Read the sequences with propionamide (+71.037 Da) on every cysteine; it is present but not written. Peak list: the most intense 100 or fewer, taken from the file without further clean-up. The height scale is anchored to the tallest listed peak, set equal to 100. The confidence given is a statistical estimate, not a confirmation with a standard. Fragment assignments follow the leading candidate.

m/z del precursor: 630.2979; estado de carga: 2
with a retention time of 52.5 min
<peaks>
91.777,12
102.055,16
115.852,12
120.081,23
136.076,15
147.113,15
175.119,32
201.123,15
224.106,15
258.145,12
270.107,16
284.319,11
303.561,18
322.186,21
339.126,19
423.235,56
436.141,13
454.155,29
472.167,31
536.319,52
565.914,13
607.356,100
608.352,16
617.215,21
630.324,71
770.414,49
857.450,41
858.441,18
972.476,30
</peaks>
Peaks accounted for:
a1 102.055
Imm-F 120.081
Imm-Y 136.076
y1 175.119
b3-H2O 270.107
y2 322.186
y3 423.235
b5-H2O 472.167
y4 536.319
y5 607.356
y6 770.414
y7 857.450
y8 972.476
Best hit: EGTDSYAITFR
Assignment confidence: 0.99
Mods: none | Monoisotopic mass: 1258.5830 Da | Precursor error: -1.4 ppm | Neutral mass: 1258.581 Da | Order taken from the database: E1-T3

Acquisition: Taxon: Bos taurus. Conditions of this sample: strain: German Holstein; material: kidney cortex and medulla; medium: total mixed ration, 15% crude protein. Protease: trypsin. Spectrometer: Q Exactive HF.